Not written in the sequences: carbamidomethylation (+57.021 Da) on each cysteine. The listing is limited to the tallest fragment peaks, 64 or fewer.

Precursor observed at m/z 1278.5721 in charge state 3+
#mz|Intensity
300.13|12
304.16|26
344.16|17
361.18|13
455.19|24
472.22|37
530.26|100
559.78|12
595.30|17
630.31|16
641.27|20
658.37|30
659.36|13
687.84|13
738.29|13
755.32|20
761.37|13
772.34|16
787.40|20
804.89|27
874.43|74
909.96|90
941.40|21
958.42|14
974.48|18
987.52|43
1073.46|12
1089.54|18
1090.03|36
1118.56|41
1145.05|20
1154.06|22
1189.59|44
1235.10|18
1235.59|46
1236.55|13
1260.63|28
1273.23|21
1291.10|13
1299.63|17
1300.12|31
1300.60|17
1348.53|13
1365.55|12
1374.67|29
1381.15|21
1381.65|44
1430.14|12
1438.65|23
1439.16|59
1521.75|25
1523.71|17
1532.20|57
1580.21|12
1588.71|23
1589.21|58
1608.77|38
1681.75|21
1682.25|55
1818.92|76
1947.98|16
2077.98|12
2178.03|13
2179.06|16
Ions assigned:
internal GNQ	300.13
y2	304.16
b4	344.16
b5-NH3	455.19
b5	472.22
y4	530.26
y9²⁺	559.78
y10²⁺	595.30
b6-NH3	641.27
y12²⁺	687.84
b7-NH3	755.32
y13²⁺	761.37
b7	772.34
y6	787.40
y14²⁺	804.89
y7	874.43
y16²⁺	909.96
b8-NH3	941.40
b8	958.42
y17²⁺	974.48
y8	987.52
b9	1073.46
y19²⁺	1089.54
y9	1118.56
y20-NH3²⁺	1145.05
y10	1189.59
y21²⁺	1235.10
y11	1260.63
y22-NH3²⁺	1291.10
y22²⁺	1299.63
b11-NH3	1348.53
b11	1365.55
y12	1374.67
y23²⁺	1381.15
y23²⁺+i	1381.65
y24-NH3²⁺	1430.14
y24²⁺	1438.65
y24²⁺+i	1439.16
y13	1521.75
y26-NH3²⁺	1580.21
y26²⁺	1588.71
y26²⁺+i	1589.21
y14	1608.77
y27²⁺	1681.75
y27²⁺+i	1682.25
y16	1818.92
y17	1947.98
y19	2178.03
Sequence: ATGNQWNWDYEYQTEEPLSFNAAMLSEKPEER
Confidence in the match: almost certain, 99%
Modifications: none
Chemical formula: C169H241N43O58S
Calculated mass: 3832.6951 Da
Bonds covered: 22 of 31
Order taken from the database: A1-N4, Y12-Q13, T14-E15, P17-L18, E27-K28, P29-E30, E31-R32

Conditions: enzyme=trypsin. Acquisition was done on Q Exactive.